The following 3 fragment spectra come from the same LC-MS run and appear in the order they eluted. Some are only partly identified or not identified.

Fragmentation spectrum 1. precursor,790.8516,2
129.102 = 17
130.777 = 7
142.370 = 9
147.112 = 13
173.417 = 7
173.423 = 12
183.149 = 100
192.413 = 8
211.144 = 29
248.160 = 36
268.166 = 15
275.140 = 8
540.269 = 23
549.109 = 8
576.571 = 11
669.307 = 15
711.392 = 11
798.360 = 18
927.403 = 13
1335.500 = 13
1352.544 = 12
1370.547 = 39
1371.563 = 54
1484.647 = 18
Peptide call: PIGEQEEEEYETK
Estimated confidence: confident, 99%
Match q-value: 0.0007 | Protein: E3 ubiquitin-protein ligase HECTD1 (HECTD1, Q9ULT8) | Location: 1742-1754 | Neutral mass: 1579.689 Da | Order not shown by the fragments: P1-I2, E4-E6, Y10-E11
Identified fragments: 147.112 (y1) | 248.160 (y2) | 540.269 (y4) | 669.307 (y5) | 798.360 (y6) | 927.403 (y7) | 1370.547 (y11) | 211.144 (b2) | 268.166 (b3) | 129.102 (y1-H2O) | 1352.544 (y11-H2O) | 183.149 (a2)

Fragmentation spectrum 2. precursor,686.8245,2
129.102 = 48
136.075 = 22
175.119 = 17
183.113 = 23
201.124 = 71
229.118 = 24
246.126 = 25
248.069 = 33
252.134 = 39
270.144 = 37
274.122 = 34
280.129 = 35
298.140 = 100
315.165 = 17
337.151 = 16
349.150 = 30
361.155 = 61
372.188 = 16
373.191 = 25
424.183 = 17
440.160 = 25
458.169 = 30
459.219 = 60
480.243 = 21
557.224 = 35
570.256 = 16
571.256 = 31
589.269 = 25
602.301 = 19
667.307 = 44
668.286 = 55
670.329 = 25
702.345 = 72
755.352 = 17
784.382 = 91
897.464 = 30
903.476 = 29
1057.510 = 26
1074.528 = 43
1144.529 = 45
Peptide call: EVSC(cam)LVPESN(-nh3)QK
Estimated confidence: possible, 50%
Lower-ranked matches: EVSC(cam)LVPESNQ(-nh3)K (unlikely, 25%)
Too few site-determining ions to place the modification firmly.
Neutral mass: 1371.634 Da
Identified fragments (best match): 372.188 (y3) | 459.219 (y4) | 784.382 (y7) | 897.464 (y8) | 1144.529 (y10) | 229.118 (b2) | 589.269 (b5) | 129.102 (y1-H2O) | 570.256 (y5-H2O) | 667.307 (y6-H2O) | 668.286 (y6-NH3) | 298.140 (b3-H2O) | 458.169 (b4-H2O) | 571.256 (b5-H2O) | 201.124 (a2) | 246.126 (int C(cam)L-CO) | 248.069 (int SC(cam)) | 274.122 (int C(cam)L) | 361.155 (int SC(cam)L) | 373.191 (int C(cam)LV)

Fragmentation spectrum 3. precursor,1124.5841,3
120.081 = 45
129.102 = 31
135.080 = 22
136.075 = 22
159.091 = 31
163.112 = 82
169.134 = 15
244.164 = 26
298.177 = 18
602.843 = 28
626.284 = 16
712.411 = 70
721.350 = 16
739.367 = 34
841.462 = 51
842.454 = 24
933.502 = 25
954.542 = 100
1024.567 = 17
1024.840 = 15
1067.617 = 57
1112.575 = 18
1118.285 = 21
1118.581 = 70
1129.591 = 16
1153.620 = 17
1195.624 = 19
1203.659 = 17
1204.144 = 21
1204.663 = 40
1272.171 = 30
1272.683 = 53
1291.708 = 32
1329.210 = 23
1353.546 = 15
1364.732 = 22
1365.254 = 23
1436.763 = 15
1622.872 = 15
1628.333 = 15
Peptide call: EGISQEALHTQMLTAVQ(deam)EISHLIEPLANAAR
Estimated confidence: possible, 45%
Lower-ranked matches: EGISQEALHTQ(deam)MLTAVQEISHLIEPLANAAR (possible, 40%)
Too few site-determining ions to place the modification firmly.
Protein: Talin-1 (TLN1, Q9Y490) | Location: 1691-1721 | Neutral mass: 3370.730 Da
Identified fragments (best match): 712.411 (y7) | 841.462 (y8) | 954.542 (y9) | 1067.617 (y10) | 1204.663 (y11) | 602.843 (y11(2+)) | 1291.708 (y12) | 1153.620 (y21(2+)) | 1204.144 (y22(2+)) | 1272.683 (y23(2+)) | 1329.210 (y24(2+)) | 1364.732 (y25(2+)) | 1195.624 (y22-NH3(2+)) | 626.284 (b6-H2O) | 1118.581 (p-H2O(3+))

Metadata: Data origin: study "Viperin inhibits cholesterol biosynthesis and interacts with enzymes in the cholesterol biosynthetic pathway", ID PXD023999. The sample comes from Homo sapiens. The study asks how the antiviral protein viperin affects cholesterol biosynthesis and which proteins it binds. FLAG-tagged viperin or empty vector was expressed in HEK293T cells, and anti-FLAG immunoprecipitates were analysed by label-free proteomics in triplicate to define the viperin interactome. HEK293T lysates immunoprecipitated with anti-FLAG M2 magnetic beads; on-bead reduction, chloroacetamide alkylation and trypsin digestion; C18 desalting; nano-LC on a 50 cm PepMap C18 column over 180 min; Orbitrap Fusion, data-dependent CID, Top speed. Sample conditions: strain: HEK293T; material: cells; genotype: 3x-FLAG-viperin overexpression; treatment: anti-FLAG pull-down; extract: anti-FLAG immunoprecipitation. Enzyme: trypsin. Recorded with HCD fragmentation (instrument: Orbitrap Fusion).